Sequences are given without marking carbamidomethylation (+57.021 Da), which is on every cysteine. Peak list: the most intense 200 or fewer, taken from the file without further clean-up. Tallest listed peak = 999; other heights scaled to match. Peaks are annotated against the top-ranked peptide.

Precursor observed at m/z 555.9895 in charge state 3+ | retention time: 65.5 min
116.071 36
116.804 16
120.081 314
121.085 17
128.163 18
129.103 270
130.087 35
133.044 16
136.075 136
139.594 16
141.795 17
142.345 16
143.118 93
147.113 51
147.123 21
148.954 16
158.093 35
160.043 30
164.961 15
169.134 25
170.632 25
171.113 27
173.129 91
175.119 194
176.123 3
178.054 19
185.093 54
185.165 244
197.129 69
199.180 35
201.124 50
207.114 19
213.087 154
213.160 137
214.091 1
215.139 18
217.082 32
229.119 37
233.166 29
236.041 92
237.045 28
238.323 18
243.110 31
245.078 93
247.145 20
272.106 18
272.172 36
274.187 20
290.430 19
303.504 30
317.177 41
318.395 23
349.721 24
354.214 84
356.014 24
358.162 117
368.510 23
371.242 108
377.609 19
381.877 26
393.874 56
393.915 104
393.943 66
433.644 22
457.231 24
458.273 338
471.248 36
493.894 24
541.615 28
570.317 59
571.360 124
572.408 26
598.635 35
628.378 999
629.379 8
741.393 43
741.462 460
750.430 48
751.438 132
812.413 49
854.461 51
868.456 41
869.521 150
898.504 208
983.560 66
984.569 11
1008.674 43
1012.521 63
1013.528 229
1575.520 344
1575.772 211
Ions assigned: internal LG-CO at 143.118, y1-NH3 at 158.093, internal PV-CO at 169.134, internal LG at 171.113, internal IS-CO at 173.129, y1 at 175.119, y1 iso1 at 176.123, internal SP at 185.093, a2 at 185.165, internal PV at 197.129, internal IS at 201.124, b2 at 213.160, internal DE-CO at 217.082, internal ID at 229.119, internal NGA at 243.110, internal DE at 245.078, y2 at 274.187, y3-NH3 at 354.214, internal IDE at 358.162, y3 at 371.242, internal VIDE at 457.231, y4 at 458.273, internal IDEI at 471.248, b5 at 570.317, y5 at 571.360, y6 at 628.378, y6 iso1 at 629.379, y7 at 741.462, b8 at 854.461, y9 at 869.521, y10 at 983.560, y10 iso1 at 984.569
Proposed peptide: IVIDEINGALGISPVR
Assignment confidence: firm
Alternatives: none found
Modifications: none | Formula: C74H128N20O23 | Theoretical neutral mass: 1664.9461 Da | Error: +0.3 ppm | Intensity explained: 52% | Backbone bonds with an ion: 12 of 15 | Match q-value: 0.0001 | Neutral mass: 1664.947 Da | Residues whose order the peaks leave open: I1-V2, I3-E5

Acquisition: This one is from Schistosoma mansoni. Enzyme used for proteolysis: trypsin.